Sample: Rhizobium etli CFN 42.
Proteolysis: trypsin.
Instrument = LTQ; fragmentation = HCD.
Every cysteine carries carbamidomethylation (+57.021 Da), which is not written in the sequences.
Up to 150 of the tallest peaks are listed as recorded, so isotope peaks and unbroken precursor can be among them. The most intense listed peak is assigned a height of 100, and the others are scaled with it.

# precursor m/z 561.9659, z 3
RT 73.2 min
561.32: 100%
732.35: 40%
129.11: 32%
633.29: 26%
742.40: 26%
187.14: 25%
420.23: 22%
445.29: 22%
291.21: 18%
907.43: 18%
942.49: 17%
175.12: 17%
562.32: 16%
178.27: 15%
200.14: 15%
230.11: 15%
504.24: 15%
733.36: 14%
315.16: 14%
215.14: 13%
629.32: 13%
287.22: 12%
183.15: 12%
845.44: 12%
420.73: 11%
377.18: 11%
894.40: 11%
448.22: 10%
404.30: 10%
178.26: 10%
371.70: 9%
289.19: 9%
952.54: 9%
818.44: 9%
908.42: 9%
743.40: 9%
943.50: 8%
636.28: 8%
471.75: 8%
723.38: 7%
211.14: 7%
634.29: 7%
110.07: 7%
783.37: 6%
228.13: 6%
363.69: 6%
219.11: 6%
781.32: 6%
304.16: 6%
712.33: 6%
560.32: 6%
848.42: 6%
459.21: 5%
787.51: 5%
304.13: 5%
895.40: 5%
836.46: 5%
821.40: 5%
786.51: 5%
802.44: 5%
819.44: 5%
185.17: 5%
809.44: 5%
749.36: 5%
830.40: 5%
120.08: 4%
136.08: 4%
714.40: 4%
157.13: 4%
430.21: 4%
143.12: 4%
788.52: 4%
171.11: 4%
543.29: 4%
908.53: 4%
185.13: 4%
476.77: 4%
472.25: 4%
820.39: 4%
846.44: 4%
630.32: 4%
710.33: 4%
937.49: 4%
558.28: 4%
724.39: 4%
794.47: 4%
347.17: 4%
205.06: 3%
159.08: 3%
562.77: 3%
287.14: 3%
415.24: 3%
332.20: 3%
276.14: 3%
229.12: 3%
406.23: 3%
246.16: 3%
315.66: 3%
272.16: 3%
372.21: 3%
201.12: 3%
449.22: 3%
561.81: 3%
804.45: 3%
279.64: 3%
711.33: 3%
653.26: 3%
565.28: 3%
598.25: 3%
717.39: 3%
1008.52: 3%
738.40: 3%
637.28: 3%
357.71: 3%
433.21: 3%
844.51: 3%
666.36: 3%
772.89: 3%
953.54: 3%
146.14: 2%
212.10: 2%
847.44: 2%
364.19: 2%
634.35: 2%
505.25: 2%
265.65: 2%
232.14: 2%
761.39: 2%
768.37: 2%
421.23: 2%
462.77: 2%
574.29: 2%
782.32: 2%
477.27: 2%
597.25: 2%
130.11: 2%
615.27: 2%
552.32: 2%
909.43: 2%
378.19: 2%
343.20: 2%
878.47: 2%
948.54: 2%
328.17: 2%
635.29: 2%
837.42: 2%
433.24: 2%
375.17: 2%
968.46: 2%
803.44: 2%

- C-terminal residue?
  It is arginine (R).

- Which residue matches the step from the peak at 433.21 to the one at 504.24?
  The spacing comes out at 71.03. That corresponds to alanine (A), residue mass 71.04.

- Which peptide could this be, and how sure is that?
  - PSHHVALPIVEAEER, probability 99%

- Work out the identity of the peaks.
  732.35 y6; 633.29 y5; 742.40 b7; 420.23 b8++; 942.49 y8; 175.12 y1; 504.24 y4; 733.36 y6 isotope; 315.16 b6++; 629.32 b6; 845.44 y7; 420.73 b8++ isotope; 371.70 b7++; 952.54 b9; 743.40 b7 isotope; 943.50 y8 isotope; 471.75 y8++; 634.29 y5 isotope; 110.07 imm H; 304.16 y2; 459.21 b4; 714.40 a7; 476.77 b9++; 472.25 y8++ isotope; 846.44 y7 isotope; 630.32 b6 isotope; 558.28 b5; 287.14 y2-NH3; 315.66 b6++ isotope; 372.21 b7++ isotope; 279.64 b5++; 433.21 y3; 953.54 b9 isotope; 847.44 y7 2nd isotope; 505.25 y4 isotope; 421.23 b8++ 2nd isotope; 477.27 b9++ isotope; 615.27 y5-H2O; 635.29 y5 2nd isotope

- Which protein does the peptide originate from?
  Cell division protein FtsQ (ftsQ, Q2K6C6), residues 19 to 33.